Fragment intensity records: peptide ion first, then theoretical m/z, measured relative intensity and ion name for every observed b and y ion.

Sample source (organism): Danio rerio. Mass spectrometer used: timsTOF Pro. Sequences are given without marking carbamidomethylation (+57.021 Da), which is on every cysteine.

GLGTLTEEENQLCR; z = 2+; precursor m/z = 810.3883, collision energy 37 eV
228.134|729 <b3>
329.182|339 <b4>
335.150|1000 <y2>
442.266|441 <b5>
448.234|729 <y3>
543.314|390 <b6>
576.292|712 <y4>
672.356|542 <b7>
690.335|153 <y5>
801.399|796 <b8>
819.378|593 <y6>
930.441|153 <b9>
948.420|813 <y7>
1077.463|763 <y8>
1178.511|915 <y9>
1291.595|186 <y10>

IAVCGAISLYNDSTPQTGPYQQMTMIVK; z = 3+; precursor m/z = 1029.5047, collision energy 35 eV
246.181|225 <y2>
284.197|232 <b3>
359.265|326 <y3>
490.306|159 <y4>
501.249|855 <b5>
572.286|500 <b6>
591.353|304 <y5>
619.817|413 <y10^2>
648.328|283 <y11^2>
685.370|522 <b7>
698.852|261 <y12^2>
722.394|283 <y6>
762.881|275 <y13^2>
772.402|312 <b8>
811.407|1000 <y14^2>
850.453|304 <y7>
861.931|333 <y15^2>
885.486|159 <b9>
962.961|94 <y17^2>
978.511|217 <y8>
1019.982|355 <y18^2>
1101.514|239 <y19^2>
1141.574|87 <y9>
1158.056|167 <y20^2>
1201.572|152 <y21^2>
1238.627|80 <y10>
1295.649|239 <y11>
1322.143|232 <y24^2>
1364.651|283 <b13>
1402.159|94 <y25^2>
1465.699|333 <b14>

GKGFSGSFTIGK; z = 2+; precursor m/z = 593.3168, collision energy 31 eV
317.218|818 <y3>
390.214|712 <b4>
477.246|651 <b5>
565.334|136 <y5>
621.299|424 <b7>
709.388|742 <y7>
768.367|348 <b8>
796.420|1000 <y8>
869.415|364 <b9>
943.488|318 <y9>
1000.510|561 <y10>

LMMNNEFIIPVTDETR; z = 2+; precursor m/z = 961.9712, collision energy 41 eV
490.215|463 <b4>
520.236|1000 <y4>
604.258|164 <b5>
621.284|761 <y5>
733.301|149 <b6>
817.405|358 <y7>
880.369|343 <b7>
930.489|134 <y8>
993.453|194 <b8>
1043.573|328 <y9>
1106.537|134 <b9>
1190.642|448 <y10>

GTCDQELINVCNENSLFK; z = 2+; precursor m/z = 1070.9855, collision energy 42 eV
294.181|598 <y2>
319.107|89 <b3>
407.265|295 <y3>
434.134|312 <b4>
494.297|375 <y4>
562.193|393 <b5>
608.340|89 <y5>
691.235|455 <b6>
737.383|250 <y6>
804.319|250 <b7>
851.426|214 <y7>
917.403|80 <b8>
1011.456|188 <y8>
1031.446|259 <b9>
1110.525|473 <y9>
1130.515|509 <b10>
1224.568|1000 <y10>
1337.652|357 <y11>
1579.778|80 <y13>

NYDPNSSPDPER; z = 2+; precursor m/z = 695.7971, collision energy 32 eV
278.114|386 <b2>
393.140|671 <b3>
401.214|1000 <y3>
613.294|350 <y5>
691.268|179 <b6>
700.326|900 <y6>
778.300|186 <b7>
787.358|457 <y7>
875.353|271 <b8>
901.401|171 <y8>
998.454|428 <y9>
1113.481|336 <y10>

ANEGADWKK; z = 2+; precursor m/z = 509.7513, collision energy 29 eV
275.208|837 <y2>
315.130|1000 <b3>
372.151|918 <b4>
461.287|510 <y3>
558.215|224 <b6>
576.314|898 <y4>
647.351|184 <y5>
704.373|714 <y6>
833.415|939 <y7>
947.458|714 <y8>

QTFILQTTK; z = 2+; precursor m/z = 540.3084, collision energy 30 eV
230.114|135 <b2>
248.160|109 <y2>
349.208|440 <y3>
377.182|161 <b3>
477.267|363 <y4>
490.266|332 <b4>
590.351|1000 <y5>
603.350|192 <b5>
703.435|295 <y6>
850.503|482 <y7>
933.504|47 <b8>
951.551|130 <y8>

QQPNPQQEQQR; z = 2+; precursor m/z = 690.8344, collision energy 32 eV
257.124|964 <b2>
303.178|536 <y2>
354.177|964 <b3>
431.236|589 <y3>
468.220|1000 <b4>
560.279|375 <y4>
565.273|196 <b5>
688.337|179 <y5>
693.331|428 <b6>
816.396|696 <y6>
913.449|518 <y7>
1027.492|161 <y8>
1124.544|804 <y9>

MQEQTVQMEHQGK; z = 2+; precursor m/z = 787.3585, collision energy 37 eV
260.106|685 <b2>
332.193|1000 <y3>
389.149|904 <b3>
469.252|918 <y4>
517.208|521 <b4>
598.294|959 <y5>
618.255|644 <b5>
717.324|575 <b6>
729.335|712 <y6>
845.382|603 <b7>
857.393|274 <y7>
956.462|274 <y8>
976.423|260 <b8>
1057.510|397 <y9>
1185.568|123 <y10>
1314.611|123 <y11>
1370.583|123 <b11>

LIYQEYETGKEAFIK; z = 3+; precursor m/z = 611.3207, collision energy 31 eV
260.197|716 <y2>
390.239|617 <b3>
396.734|481 <y7^2>
407.265|506 <y3>
447.258|531 <y8^2>
478.302|420 <y4>
511.779|519 <y9^2>
518.297|667 <b4>
593.311|679 <y10^2>
607.345|123 <y5>
647.340|580 <b5>
657.832|469 <y11^2>
713.348|629 <b12^2>
721.862|729 <y12^2>
735.440|123 <y6>
786.883|679 <b13^2>
792.461|580 <y7>
803.393|1000 <y13^2>
859.935|432 <y14^2>
893.509|358 <y8>
1022.552|111 <y9>
1185.615|123 <y10>
1314.658|370 <y11>

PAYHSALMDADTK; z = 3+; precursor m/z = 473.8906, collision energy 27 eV
235.113|325 <b4^2>
248.160|442 <y2>
278.629|533 <b5^2>
314.148|600 <b6^2>
332.160|108 <b3>
363.187|750 <y3>
370.690|433 <b7^2>
434.225|400 <y4>
469.219|400 <b4>
493.724|833 <b9^2>
544.756|475 <y10^2>
549.251|675 <y5>
556.251|83 <b5>
586.756|300 <b11^2>
627.289|1000 <b6>
637.280|75 <b12^2>
661.806|367 <y12^2>
680.292|625 <y6>
740.373|342 <b7>
793.376|742 <y7>
864.413|367 <y8>
871.413|100 <b8>
951.445|583 <y9>
986.440|83 <b9>
1057.477|358 <b10>

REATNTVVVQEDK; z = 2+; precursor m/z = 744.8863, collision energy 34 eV
262.140|107 <y2>
391.182|512 <y3>
458.236|702 <b4>
519.241|1000 <y4>
572.279|464 <b5>
618.309|500 <y5>
673.326|988 <b6>
717.378|571 <y6>
772.395|417 <b7>
816.446|107 <y7>
871.463|964 <b8>
917.494|131 <y8>
970.532|107 <b9>
1098.590|405 <b10>
1227.633|298 <b11>
1342.660|238 <b12>

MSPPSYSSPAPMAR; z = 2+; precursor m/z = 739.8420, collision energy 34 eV
474.249|588 <y4>
500.217|132 <b5>
642.339|794 <y6>
663.281|574 <b6>
729.371|338 <y7>
750.313|265 <b7>
816.403|1000 <y8>
979.467|338 <y9>
1066.499|132 <y10>
1163.551|427 <y11>
1260.604|338 <y12>